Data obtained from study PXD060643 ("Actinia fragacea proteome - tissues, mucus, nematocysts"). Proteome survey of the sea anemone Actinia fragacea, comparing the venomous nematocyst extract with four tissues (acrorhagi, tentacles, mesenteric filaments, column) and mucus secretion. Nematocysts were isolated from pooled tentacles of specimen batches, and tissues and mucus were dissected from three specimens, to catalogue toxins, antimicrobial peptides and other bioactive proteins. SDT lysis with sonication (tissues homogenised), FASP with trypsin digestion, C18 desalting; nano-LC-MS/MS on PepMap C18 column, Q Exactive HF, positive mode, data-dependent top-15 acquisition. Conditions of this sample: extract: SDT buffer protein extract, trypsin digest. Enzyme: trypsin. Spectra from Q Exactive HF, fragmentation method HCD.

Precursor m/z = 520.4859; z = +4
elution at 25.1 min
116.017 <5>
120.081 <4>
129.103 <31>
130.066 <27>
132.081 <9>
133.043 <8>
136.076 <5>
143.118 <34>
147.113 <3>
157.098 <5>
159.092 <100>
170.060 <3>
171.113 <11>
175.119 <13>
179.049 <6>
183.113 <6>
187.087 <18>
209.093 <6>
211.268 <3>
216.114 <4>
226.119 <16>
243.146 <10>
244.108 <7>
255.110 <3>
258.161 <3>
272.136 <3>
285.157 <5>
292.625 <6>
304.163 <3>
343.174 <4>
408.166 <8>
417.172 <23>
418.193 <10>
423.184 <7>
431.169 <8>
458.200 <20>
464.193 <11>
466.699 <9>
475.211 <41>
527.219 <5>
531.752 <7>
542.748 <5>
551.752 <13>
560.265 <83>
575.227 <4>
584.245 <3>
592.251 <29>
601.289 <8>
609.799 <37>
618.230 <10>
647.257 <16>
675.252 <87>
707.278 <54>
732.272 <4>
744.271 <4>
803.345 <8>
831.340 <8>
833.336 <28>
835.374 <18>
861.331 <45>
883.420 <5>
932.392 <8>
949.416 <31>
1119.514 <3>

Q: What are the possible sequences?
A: DRADC(cam)GWVGINKDQC(cam)ER
Estimated probability: 0.99

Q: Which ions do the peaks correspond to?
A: 129.103 int VG-CO | 133.043 C(cam) immonium | 143.118 int GI-CO | 157.098 int VG | 159.092 W immonium | 171.113 int GI | 175.119 y1 | 216.114 int GW-CO | 243.146 int NK | 244.108 int GW | 255.110 b2-NH3 | 272.136 b2 | 285.157 int GIN | 304.163 y2 | 343.174 b3 | 418.193 y6 2+ | 431.169 b7 2+ | 458.200 b4 | 464.193 y3 | 466.699 y7-NH3 2+ | 475.211 y7 2+ | 531.752 y8 2+ | 551.752 y9-NH3 2+ | 560.265 y9 2+ | 575.227 y4-NH3 | 592.251 y4 | 601.289 y10-NH3 2+ | 609.799 y10 2+ | 618.230 b5 | 647.257 a6 | 675.252 b6 | 707.278 y5 | 833.336 a7 | 835.374 y6 | 861.331 b7 | 932.392 y7-NH3 | 949.416 y7 | 1119.514 y9

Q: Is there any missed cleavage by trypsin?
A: 2 found, after R2 and K12.

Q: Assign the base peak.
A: m/z 159.092 corresponds to W immonium, i.e. the immonium ion of tryptophan.

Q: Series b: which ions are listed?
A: b2, b3, b4, b5, b6 and b7.

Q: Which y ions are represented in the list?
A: y1, y2, y3, y4, y5, y6, y7, y8, y9 and y10.